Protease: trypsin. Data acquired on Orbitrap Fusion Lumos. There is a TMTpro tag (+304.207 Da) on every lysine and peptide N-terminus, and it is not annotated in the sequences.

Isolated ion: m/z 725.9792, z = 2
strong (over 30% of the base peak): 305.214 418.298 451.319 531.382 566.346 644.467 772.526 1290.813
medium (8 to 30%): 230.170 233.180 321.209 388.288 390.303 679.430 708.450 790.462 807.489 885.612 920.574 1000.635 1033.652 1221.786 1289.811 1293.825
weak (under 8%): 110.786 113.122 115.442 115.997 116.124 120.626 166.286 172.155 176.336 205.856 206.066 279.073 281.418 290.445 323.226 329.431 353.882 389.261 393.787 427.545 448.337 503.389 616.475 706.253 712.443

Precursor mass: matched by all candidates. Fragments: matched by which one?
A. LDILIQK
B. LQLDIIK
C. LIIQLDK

The answer is LIIQLDK, option C.

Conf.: 99%
What each peak is:
mz,ion
305.214,tag ion
390.303,a(1)
418.298,b(1)
451.319,y(1)
503.389,a(2)
531.382,b(2)
566.346,y(2)
616.475,a(3)
644.467,b(3)
679.430,y(3)
772.526,b(4)
790.462,y(4)-NH3
807.489,y(4)
885.612,b(5)
920.574,y(5)
1000.635,b(6)
1033.652,y(6)